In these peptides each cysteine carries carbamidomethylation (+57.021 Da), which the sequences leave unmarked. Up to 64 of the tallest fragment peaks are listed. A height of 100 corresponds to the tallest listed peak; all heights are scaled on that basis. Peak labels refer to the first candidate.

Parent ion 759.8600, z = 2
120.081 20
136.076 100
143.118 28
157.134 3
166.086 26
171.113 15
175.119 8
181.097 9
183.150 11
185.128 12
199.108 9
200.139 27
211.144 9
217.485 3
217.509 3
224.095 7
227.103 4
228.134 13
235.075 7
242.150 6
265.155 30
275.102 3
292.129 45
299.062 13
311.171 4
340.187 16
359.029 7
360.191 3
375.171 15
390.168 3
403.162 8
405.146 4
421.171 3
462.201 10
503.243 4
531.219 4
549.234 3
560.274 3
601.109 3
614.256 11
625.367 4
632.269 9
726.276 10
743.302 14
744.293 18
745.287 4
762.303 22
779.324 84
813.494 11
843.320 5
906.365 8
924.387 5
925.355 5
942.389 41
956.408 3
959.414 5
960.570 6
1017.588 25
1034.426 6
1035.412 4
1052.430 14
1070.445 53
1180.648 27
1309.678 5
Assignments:
m/z 166.086: y1
m/z 265.155: y2
m/z 228.134: b2
m/z 375.171: b3
m/z 462.201: b4
m/z 549.234: b5
m/z 779.324: b7
m/z 942.389: b8
m/z 1070.445: b9
m/z 311.171: b3-CH4SO
m/z 531.219: b5-H2O
m/z 632.269: b6-H2O
m/z 762.303: b7-NH3
m/z 925.355: b8-NH3
m/z 1052.430: b9-H2O
m/z 200.139: a2
m/z 143.118: internal-AV-CO
m/z 157.134: internal-IA-CO
m/z 171.113: internal-AV
m/z 185.128: internal-IA
m/z 235.075: internal-M(+15.99)S
m/z 242.150: internal-QI
m/z 292.129: internal-YQ
m/z 403.162: internal-EYQ-H2O
m/z 421.171: internal-EYQ
m/z 120.081: F immonium
m/z 136.076: Y immonium
Putative peptide: NLM(+15.99)SSTEYQIAVF
ID confidence: 99%
Monoisotopic mass: 1517.7072 Da; Mass error: -1.2 ppm; Matched intensity: 68%; Backbone bonds with an ion: 9 of 12; Taxon: Mus musculus; Neutral mass: 1517.705 Da; Peptide ends: one end was not made by the enzyme; Residues whose order the peaks leave open: N1-L2, T6-E7, I10-A11

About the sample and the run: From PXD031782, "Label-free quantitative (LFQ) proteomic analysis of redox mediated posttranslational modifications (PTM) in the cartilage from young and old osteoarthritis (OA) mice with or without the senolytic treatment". The sample material stems from Mus musculus. Sample details: strain: C57BL/6; material: knee joint cartilage; health: osteoarthritis (anterior cruciate ligament transection). The digestion used trypsin. The spectra were recorded on Q Exactive HF.